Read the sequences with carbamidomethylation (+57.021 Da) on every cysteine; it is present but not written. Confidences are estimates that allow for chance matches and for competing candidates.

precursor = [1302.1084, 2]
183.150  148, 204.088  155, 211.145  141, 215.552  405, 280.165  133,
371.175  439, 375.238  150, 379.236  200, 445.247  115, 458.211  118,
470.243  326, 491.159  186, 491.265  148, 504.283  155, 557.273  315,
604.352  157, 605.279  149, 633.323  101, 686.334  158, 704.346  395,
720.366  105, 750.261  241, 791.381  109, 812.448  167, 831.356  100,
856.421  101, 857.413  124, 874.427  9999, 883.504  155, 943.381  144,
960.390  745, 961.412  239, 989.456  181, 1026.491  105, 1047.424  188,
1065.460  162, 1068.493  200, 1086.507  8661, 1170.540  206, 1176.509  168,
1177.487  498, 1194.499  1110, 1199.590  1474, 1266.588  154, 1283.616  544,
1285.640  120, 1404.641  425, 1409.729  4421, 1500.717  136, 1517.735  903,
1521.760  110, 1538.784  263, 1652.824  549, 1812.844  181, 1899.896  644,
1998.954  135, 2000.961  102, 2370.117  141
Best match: FSPLCVSCNEPIIPDPGSEETVR (0.99)
Modifications: only the fixed ones
Bond coverage: 15 of 22
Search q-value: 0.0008
Protein's organism: Danio rerio
Order not fixed by the main ion series: F1-L4, P11-I12, P16-G17, T21-R23
Ions assigned:
874.427 y8
1086.507 y10
1409.729 y13
1199.590 y11
1194.499 b10
1517.735 b13
1899.896 y17
1652.824 y15
1177.487 b10-NH3
371.175 internal PLC
1404.641 b12
704.346 b6
470.243 internal PLCV
1538.784 y14
1068.493 y10-H2O
1047.424 b9-H2O
491.159 internal SCNE
989.456 y9
1812.844 y16
1176.509 b10-H2O
1065.460 b9
686.334 b6-H2O
504.283 y4
375.238 y3
605.279 b5
183.150 internal PL-CO
211.145 internal PL
1500.717 b13-NH3
1998.954 y18
857.413 y8-NH3
458.211 internal SPLC
445.247 b4
1521.760 y14-NH3
791.381 b7
720.366 y6
633.323 y5
856.421 y8-H2O

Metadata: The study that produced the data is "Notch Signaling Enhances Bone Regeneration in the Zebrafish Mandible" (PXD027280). The sample is from Danio rerio. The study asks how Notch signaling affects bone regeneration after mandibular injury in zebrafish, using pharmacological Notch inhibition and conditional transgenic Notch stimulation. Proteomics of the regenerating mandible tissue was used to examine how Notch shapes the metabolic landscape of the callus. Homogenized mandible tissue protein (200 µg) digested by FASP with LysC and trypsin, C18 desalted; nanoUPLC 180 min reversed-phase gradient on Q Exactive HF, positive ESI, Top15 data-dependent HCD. enzyme=trypsin. Measurements were performed with Q Exactive HF as the instrument. The software merged each recognised isotope cluster into one peak at charge 1.